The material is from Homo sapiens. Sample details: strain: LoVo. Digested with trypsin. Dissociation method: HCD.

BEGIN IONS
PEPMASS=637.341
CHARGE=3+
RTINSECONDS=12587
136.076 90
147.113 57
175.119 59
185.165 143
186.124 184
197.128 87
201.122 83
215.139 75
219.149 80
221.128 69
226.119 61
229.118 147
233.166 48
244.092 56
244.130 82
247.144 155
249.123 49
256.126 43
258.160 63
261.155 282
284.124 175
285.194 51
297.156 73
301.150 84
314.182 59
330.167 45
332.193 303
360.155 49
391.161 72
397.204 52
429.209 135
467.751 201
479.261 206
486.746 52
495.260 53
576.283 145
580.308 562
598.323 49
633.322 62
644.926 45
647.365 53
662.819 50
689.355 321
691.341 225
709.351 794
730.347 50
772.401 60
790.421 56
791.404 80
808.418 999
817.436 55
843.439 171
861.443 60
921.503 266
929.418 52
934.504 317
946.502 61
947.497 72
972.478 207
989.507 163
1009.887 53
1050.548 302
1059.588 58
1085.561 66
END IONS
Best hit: GKQDFLK[Carbamyl]EIVETFANK
Chance of being right: 99%
Chemical formula: C86H136N22O27; Backbone bonds with an ion: 14 of 15; From protein: E3 SUMO-protein ligase RanBP2 (RANBP2, P49792); Protein positions: 364-379; Species: Homo sapiens; Precursor neutral mass: 1909.001 Da; Order not fixed by the main ion series: G1-K2
Fragment assignments:
808.418,y7
709.351,y6
580.308,y5
689.355,b6
332.193,y3
1050.548,y9
261.155,y2
921.503,y8
691.341,y6-H2O
972.478,b8-NH3
479.261,y4
186.124,b2
843.439,b7-NH3
989.507,b8
229.118,VE internal
576.283,b5
429.209,b4
301.150,K[Carbamyl]E internal
201.122,VE-CO internal
244.130,y2-NH3
297.156,b3-NH3
391.161,QDF internal
221.128,TF-CO internal
1085.561,b9-NH3
314.182,b3
147.113,y1
244.092,QD internal
495.260,b8++
486.746,b8-NH3++
285.194,LK[Carbamyl] internal
249.123,TF internal
330.167,VET internal